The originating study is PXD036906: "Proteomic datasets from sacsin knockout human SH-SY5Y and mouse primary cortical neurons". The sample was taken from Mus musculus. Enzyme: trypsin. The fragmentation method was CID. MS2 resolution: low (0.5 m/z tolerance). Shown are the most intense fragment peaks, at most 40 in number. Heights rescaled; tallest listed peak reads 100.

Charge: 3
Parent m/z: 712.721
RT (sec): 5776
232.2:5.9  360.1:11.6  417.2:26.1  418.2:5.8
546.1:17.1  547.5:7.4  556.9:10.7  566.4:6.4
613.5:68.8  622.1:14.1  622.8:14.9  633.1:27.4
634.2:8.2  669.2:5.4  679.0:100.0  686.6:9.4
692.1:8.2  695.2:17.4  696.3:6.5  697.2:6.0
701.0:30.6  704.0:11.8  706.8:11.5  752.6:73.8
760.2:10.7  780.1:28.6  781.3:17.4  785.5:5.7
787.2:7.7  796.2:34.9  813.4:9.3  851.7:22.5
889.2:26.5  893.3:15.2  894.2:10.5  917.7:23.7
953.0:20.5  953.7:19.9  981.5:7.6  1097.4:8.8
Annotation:
232.2 → y2 +GR
360.1 → y4 +GA
417.2 → y5 +G
546.1 → y6 +E
633.1 → y7 +S
780.1 → y8 +F
893.3 → y9 +L
547.5 → y11^2 +SL
622.8 → b10^2
679.0 → b11^2 +L
752.6 → b12^2 +F
796.2 → b13^2 +S
889.2 → b15^2 +EG
917.7 → b16^2 +G
953.0 → b17^2 +A
981.5 → b18^2 +G
613.5 → b10-18^2
556.9 → b9-18^2 or b3
706.8 → p-18^3
418.2 → y5 iso1
634.2 → y7 iso1
781.3 → y8 iso1
894.2 → y9 iso1
Possible peptides:
  [TMT6plex]-LTLNSEVGSLLFSEGGAGR - 0.99
Modifications: a TMT 6/10/11-plex tag on the N-terminus
Molecular formula: C90[13C]4H155N24[15N]O31
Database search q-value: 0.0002
Precursor neutral mass: 2135.141 Da
Cleavage: one end was not made by the enzyme